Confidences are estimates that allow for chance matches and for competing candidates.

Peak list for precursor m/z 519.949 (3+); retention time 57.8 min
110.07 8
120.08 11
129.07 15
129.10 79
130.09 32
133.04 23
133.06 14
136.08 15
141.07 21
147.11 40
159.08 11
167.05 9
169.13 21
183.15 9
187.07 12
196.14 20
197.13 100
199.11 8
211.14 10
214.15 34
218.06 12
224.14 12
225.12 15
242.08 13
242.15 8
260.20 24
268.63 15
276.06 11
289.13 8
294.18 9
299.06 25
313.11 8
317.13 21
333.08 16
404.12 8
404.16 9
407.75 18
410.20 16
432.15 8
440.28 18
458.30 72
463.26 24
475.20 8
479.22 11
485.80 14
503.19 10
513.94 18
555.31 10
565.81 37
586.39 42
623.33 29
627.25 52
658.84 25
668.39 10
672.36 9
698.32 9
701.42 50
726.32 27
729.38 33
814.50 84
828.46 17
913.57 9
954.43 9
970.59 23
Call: QLADC(cam)GVLDKPTLK 99%
Modified residues: carbamidomethylation on C5
Elemental formula: C67H116N18O22S
Intensity explained: 66%
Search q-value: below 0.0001
From protein: Desmoplakin b (LOC115591463, A0A671W225)
Fragment ions: y1-18 (129.10), y1-17 (130.09), immonium C(cam) (133.04), y1 (147.11), int. AD-28 (159.08), int. AD (187.07), int. PT (199.11), a2 (214.15), int. C(cam)G (218.06), b2-18 (224.14), b2-17 (225.12), b2 (242.15), y2 (260.20), int. DC(cam) (276.06), int. C(cam)GV (317.13), int. DC(cam)G (333.08), int. ADC(cam)G (404.12), y7(2+) (407.75), b4-18 (410.20), int. DC(cam)GV (432.15), y4-18 (440.28), y4 (458.30), y9(2+) (485.80), precursor-18(3+) (513.94), y10(2+) (565.81), y5 (586.39), y11(2+) (623.33), b6-18 (627.25), y12(2+) (658.84), y6 (701.42), b7-18 (726.32), y7 (814.50), y8 (913.57), b9-18 (954.43), y9 (970.59)

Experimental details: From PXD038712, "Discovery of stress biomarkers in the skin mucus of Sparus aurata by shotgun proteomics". Organism: Sparus aurata. Protein cleavage by trypsin. The peptides were measured on Q Exactive.